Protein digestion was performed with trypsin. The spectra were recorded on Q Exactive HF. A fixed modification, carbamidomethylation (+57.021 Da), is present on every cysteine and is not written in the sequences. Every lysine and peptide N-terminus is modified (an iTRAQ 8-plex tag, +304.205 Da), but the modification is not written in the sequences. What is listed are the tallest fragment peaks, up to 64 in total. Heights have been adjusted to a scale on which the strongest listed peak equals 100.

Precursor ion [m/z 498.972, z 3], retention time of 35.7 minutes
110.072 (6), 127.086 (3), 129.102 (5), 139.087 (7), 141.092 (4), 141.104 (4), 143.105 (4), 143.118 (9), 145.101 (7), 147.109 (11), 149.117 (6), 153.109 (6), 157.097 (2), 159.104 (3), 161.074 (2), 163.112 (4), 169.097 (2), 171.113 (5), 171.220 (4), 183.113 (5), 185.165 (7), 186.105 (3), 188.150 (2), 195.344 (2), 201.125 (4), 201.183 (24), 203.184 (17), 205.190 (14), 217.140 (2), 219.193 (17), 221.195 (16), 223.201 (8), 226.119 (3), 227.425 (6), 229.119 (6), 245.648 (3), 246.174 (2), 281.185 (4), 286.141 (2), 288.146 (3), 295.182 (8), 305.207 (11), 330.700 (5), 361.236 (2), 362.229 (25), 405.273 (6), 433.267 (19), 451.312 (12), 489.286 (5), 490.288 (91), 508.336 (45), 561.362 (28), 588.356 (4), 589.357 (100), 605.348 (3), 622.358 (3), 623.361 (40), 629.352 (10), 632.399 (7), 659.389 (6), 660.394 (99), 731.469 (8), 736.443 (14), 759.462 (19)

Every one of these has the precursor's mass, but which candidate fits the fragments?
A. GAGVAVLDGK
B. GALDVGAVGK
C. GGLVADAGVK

A, peptide GAGVAVLDGK. A count of matched b and y ions gives 10 for A, 4 for B and 2 for C.

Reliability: firm
Labelled peaks: {"129.102": "int. GV-CO", "143.118": "int. VA-CO", "157.097": "int. GV", "171.113": "int. VA", "229.119": "int. LD", "362.229": "b1", "405.273": "a2", "433.267": "b2", "451.312": "y1", "490.288": "b3", "508.336": "y2", "561.362": "a4", "589.357": "b4", "605.348": "y3-H2O", "623.361": "y3", "632.399": "a5", "660.394": "b5", "731.469": "a6", "736.443": "y4", "759.462": "b6"}